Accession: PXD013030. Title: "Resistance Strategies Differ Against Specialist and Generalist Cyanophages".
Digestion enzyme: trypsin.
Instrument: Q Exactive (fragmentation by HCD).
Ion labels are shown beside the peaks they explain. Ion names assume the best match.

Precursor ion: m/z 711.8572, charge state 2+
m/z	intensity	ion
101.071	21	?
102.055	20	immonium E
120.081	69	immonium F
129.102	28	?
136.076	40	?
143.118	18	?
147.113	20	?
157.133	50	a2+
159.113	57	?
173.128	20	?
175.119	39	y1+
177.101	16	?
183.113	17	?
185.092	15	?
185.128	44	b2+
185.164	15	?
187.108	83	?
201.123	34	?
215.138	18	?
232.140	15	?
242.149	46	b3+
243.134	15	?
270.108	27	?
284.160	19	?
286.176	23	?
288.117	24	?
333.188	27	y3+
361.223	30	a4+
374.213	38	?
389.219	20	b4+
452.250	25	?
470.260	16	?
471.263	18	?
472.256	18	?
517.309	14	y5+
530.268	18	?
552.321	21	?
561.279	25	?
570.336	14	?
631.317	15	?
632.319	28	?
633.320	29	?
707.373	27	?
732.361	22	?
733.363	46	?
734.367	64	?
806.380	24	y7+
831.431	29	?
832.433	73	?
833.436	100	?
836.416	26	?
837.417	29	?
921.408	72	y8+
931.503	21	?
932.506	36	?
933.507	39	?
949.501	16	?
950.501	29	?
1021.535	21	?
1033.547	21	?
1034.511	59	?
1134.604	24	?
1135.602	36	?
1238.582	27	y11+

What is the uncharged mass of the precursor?
Subtract 1.00728 from the m/z and multiply the result by 2: 1421.700 Da.

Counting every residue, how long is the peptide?
It has 13 residues.

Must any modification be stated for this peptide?
Yep: carbamidomethylation on C7.

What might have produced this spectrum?
* ALGFIDC[+57.0215]EAISAR - 0.99

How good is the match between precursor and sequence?
Theoretical m/z = 711.8559, thus error = +1.8 ppm.

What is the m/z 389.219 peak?
For m/z 389.219, the assignment is b4+: the first 4 residues (ALGF), charge 1+.

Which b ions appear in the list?
b2, b3 and b4.

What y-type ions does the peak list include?
y1, y3, y5, y7, y8 and y11.